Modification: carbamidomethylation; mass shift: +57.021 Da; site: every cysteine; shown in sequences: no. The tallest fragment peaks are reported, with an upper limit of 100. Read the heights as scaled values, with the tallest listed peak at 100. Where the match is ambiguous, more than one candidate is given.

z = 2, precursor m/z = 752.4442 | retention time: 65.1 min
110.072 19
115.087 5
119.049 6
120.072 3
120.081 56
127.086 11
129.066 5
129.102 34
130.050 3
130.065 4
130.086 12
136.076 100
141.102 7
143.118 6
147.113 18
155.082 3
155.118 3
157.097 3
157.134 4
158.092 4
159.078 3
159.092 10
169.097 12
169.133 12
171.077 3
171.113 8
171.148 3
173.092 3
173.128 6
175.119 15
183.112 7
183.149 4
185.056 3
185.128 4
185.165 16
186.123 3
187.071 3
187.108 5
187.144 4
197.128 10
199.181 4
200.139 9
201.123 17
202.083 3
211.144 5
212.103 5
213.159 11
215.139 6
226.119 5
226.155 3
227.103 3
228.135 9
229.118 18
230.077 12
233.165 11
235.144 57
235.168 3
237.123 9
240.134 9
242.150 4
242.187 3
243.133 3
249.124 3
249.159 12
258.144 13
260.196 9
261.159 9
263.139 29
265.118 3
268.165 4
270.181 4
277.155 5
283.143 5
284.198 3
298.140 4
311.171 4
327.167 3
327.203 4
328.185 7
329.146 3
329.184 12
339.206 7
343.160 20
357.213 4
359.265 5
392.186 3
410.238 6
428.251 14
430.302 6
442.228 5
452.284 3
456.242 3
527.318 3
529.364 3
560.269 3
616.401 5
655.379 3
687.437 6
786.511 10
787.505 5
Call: VYLDNIVASVAVLK
Certainty: 0.99
PTMs: none; Calculated monoisotopic mass: 1502.8708 Da; Precursor mass error: +2.0 ppm; Backbone bonds with an ion: 9 of 13; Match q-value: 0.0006; Order not fixed by the main ion series: V1-Y2, L3-I6
Peak labels: y1-H2O = 129.102; y1-NH3 = 130.086; Y immonium = 136.076; y1 = 147.113; a2 = 235.144; internal-VAS-H2O = 240.134; y2-H2O = 242.187; internal-VAS = 258.144; y2 = 260.196; b2 = 263.139; internal-VAV = 270.181; internal-IVA = 284.198; internal-NIV = 327.203; internal-ASVA = 329.184; internal-LDN = 343.160; internal-VASV = 357.213; y3 = 359.265; y4 = 430.302; internal-DNIV = 442.228; internal-LDNI = 456.242; y5 = 529.364; y6 = 616.401; y7 = 687.437; y8 = 786.511

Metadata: Enzyme: trypsin. Fragmentation = HCD.